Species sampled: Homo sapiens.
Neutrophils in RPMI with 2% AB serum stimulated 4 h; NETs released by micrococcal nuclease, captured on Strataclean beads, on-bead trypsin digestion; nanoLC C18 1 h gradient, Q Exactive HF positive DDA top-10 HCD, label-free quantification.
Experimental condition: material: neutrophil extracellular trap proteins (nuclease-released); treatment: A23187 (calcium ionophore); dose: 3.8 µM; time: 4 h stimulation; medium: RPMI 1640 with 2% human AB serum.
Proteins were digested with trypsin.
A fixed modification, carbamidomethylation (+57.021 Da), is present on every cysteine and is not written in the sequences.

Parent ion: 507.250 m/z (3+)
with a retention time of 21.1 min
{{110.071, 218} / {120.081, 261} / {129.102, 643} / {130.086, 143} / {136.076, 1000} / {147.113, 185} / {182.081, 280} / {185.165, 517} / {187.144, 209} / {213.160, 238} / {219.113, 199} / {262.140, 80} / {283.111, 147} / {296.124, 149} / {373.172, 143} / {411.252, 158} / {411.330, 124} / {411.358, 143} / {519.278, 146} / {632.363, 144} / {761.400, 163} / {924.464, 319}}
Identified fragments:
  129.102 y1-H2O
  130.086 y1-NH3
  136.076 imm Y
  147.113 y1
  262.140 y2
  283.111 a2
  373.172 y3-H2O
  519.278 y4
  632.363 y5
  761.400 y6
  924.464 y7
Matches:
1. M[+15.9949]YATIYELKEDK | 0.99
Calculated mass: 1518.7276 Da
Explained intensity: 56%
Bond coverage: 6 of 11
Protein: Neutrophil gelatinase-associated lipocalin (LCN2, P80188)
Taxon: Homo sapiens
Precursor neutral mass: 1518.728 Da
Order taken from the database: M1-I5, K9-E10